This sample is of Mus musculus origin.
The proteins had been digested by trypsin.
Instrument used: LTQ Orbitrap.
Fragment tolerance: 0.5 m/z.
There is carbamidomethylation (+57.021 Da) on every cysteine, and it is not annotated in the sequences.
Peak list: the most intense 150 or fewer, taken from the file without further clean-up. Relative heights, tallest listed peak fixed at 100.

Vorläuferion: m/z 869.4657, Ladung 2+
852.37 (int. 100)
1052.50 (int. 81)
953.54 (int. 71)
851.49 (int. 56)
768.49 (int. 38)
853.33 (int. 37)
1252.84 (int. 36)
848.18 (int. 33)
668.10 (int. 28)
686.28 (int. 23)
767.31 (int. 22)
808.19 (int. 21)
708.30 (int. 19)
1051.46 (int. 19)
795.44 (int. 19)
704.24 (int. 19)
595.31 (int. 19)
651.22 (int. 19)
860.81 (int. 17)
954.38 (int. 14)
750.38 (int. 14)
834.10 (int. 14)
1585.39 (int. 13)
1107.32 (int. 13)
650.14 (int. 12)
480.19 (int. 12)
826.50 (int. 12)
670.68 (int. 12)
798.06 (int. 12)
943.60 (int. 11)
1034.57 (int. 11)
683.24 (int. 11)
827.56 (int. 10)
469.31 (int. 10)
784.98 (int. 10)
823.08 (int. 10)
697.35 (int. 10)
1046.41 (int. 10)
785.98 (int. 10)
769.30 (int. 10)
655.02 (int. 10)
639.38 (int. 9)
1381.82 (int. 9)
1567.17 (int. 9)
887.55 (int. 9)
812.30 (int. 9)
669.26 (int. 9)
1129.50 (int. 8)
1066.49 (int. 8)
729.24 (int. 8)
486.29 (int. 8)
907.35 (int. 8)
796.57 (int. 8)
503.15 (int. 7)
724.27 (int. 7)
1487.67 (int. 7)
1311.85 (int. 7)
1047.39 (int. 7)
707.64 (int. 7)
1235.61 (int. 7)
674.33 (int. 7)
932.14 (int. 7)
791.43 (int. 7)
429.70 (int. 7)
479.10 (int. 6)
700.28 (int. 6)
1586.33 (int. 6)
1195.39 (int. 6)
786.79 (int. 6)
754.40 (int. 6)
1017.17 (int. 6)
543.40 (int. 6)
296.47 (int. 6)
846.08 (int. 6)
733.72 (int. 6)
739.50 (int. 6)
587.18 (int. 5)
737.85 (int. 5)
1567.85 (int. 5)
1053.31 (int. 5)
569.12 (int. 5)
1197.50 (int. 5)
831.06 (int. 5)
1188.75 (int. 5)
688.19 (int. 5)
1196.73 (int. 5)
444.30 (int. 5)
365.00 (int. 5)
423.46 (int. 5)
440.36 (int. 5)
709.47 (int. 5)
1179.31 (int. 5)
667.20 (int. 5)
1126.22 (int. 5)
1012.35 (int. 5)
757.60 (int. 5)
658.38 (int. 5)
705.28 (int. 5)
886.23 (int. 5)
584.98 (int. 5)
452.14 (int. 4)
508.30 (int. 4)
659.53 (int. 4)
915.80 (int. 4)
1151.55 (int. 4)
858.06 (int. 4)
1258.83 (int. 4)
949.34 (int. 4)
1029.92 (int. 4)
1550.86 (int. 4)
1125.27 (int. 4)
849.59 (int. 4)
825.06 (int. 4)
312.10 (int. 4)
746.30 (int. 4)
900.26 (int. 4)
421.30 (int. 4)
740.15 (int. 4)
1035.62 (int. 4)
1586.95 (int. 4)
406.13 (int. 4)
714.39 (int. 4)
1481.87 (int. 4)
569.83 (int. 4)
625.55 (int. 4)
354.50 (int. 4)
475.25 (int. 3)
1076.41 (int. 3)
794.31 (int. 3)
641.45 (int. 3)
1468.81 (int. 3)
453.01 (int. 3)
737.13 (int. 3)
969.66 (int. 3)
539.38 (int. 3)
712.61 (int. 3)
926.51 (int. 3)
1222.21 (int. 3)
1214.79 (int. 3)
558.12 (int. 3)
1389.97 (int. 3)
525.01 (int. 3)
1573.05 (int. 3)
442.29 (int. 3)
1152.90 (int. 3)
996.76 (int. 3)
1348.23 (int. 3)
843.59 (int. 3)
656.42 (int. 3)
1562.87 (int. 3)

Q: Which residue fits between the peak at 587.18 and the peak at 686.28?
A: Delta = 99.10; match: valine (V) (residue mass 99.07).

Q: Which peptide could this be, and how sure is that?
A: ENIETVVTGSLDDLVK[Label:13C(6)]
Conf.: 99%

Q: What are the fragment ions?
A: y4 = 480.19, y5 = 595.31, y6 = 708.30, y7 = 795.44, y8 = 852.37, y9 = 953.54, y10 = 1052.50, y11 = 1151.55, y12 = 1252.84, y13 = 1381.82, b4 = 486.29, b5 = 587.18, b6 = 686.28, b9 = 943.60, y10-H2O = 1034.57, y12-NH3 = 1235.61, b4-NH3 = 469.31, b5-H2O = 569.12, b6-H2O = 668.10, b7-H2O = 767.31, b7-NH3 = 768.49, b10-H2O = 1012.35, a6 = 658.38, y6+i = 709.47, b7-NH3+i = 769.30, y7+i = 796.57, y8+i = 853.33, y9+i = 954.38, y10+i = 1053.31

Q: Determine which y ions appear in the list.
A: y4, y5, y6, y7, y8, y9, y10, y11, y12 and y13.

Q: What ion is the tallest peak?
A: The ion y8 gives the peak at m/z 852.37; it corresponds to the last 8 residues (GSLDDLVK), charge 1+.

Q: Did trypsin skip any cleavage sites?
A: Zero.

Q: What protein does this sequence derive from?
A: Superkiller complex protein 8 (Skic8, Q9ERF3), residues 30 to 45.